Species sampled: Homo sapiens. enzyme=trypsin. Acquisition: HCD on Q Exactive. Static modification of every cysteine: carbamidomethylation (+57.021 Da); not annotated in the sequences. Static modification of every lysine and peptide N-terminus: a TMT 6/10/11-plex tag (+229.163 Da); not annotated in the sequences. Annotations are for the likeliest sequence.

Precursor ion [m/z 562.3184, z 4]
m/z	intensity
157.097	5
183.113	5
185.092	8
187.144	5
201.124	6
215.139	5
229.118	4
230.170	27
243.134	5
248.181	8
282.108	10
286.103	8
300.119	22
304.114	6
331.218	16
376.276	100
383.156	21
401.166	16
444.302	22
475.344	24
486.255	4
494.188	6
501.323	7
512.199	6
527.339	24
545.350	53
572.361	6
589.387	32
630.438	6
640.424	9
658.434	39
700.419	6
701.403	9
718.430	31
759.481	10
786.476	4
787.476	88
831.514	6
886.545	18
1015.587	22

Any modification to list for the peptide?
No, nothing to report.

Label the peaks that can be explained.
y1 376.276 | b5 787.476 | b3 545.350 | b4 658.434 | y3 589.387 | y4 718.430 | whole tag 230.170 | b3-H2O 527.339 | y2 475.344 | b7 1015.587 | b2 444.302 | int. PSD 300.119 | b6 886.545 | b1 331.218 | int. PSDT 401.166 | a5 759.481 | int. PSD-H2O 282.108 | b4-H2O 640.424 | y4-NH3 701.403 | int. PS 185.092 | int. SDT-H2O 286.103 | y4-H2O 700.419 | a4 630.438 | int. EV-CO 201.124 | y5 831.514 | int. SDT 304.114 | y3-NH3 572.361 | int. PS-CO 157.097 | int. IT-CO 187.144 | int. LE 243.134 | int. IT 215.139 | int. EV 229.118

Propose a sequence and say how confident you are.
TITLEVEPSDTIENVK
Probability: 0.99
Other candidates: none

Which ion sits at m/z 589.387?
The ion observed at m/z 589.387 is y3. It represents the last 3 residues (NVK), charge 1+.

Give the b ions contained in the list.
b1, b2, b3, b4, b5, b6 and b7.

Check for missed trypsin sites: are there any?
No missed cleavages.

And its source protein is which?
Ubiquitin-ribosomal protein eL40 fusion protein (UBA52, P62987), residues 12 to 27 (shared; other genes: 3).